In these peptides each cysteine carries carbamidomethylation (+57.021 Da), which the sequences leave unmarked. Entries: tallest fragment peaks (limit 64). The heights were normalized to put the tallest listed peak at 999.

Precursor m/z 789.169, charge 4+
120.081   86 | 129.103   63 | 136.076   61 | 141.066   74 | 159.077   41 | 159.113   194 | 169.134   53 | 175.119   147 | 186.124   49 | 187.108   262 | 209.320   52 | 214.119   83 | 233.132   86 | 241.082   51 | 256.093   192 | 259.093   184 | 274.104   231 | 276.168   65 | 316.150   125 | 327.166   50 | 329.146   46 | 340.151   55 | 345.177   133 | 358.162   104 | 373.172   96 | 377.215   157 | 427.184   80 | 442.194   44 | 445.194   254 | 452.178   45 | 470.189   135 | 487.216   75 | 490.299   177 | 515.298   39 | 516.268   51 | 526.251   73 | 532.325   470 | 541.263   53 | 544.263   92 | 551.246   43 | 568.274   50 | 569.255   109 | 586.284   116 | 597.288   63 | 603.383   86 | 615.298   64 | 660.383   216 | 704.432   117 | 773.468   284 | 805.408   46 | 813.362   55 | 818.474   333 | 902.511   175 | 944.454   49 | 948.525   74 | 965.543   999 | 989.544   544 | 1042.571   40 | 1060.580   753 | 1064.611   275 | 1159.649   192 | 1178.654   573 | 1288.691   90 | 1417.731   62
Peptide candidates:
- SDARALYEAGERRKGTDVNVFNTILTTR | 90%
Molecular formula: C134H221N43O45; Explained intensity: 50%; Bond coverage: 12 of 27; Neutral mass: 3152.647 Da
Labelled peaks:
120.081  imm(F)
136.076  imm(Y)
141.066  int(GT-H2O)
159.077  int(GT)
175.119  y1
186.124  int(KG)
214.119  int(VN)
256.093  b3-H2O
274.104  b3
276.168  y2
316.150  int(TDV)
329.146  int(DVN)
373.172  int(GTDV)
377.215  y3
490.299  y4
603.383  y5
704.432  y6
818.474  y7
948.525  y8-NH3
965.543  y8
1060.580  y18++
1064.611  y9
1178.654  y10

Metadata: The biological material was derived from Homo sapiens. The spectra were recorded with HCD fragmentation.